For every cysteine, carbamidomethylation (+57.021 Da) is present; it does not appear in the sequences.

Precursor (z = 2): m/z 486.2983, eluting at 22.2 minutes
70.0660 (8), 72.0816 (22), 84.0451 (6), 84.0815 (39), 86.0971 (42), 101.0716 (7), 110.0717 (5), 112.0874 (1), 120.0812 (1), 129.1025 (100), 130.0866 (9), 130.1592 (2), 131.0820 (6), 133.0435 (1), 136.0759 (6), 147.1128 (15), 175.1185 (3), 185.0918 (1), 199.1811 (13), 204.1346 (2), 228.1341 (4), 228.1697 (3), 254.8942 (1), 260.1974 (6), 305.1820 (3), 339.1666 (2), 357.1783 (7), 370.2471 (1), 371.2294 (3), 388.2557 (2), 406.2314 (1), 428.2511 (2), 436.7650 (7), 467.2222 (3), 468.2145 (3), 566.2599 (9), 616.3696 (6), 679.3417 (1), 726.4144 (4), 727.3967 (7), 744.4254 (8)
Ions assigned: 72.0816 = V immonium; 84.0451 = E-H2O immonium; 84.0815 = K-NH3 immonium; 86.0971 = L/I immonium; 101.0716 = Q immonium; 129.1025 = y1-H2O+; 130.0866 = y1-NH3+; 147.1128 = y1+; 228.1697 = b2+; 260.1974 = y2+; 339.1666 = int. QEV-H2O; 357.1783 = int. QEV; 370.2471 = y3-H2O+; 371.2294 = y3-NH3+; 388.2557 = y3+; 428.2511 = y7-NH3++; 436.7650 = y7++; 616.3696 = y5+; 726.4144 = y6-H2O+; 727.3967 = y6-NH3+; 744.4254 = y6+
ID: VKQEVQIK - 99%
Calculated monoisotopic mass: 970.5811 Da | Precursor mass error: +0.9 ppm | Intensity explained: 80% | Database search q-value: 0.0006 | Neutral mass: 970.582 Da

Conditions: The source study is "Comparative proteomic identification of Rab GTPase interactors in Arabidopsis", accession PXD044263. Species: Arabidopsis thaliana. Recorded for this sample: strain: Col-0; material: roots; treatment: naphthyl acetic acid; dose: 5 µM; time: 3 days after treatment (17 days growth); medium: 0.3x Murashige and Skoog, 1% sucrose, liquid; extract: anti-GFP co-immunoprecipitation of crosslinked microsomes. Digestion of the proteins employed trypsin. The mass spectrometer was Q Exactive.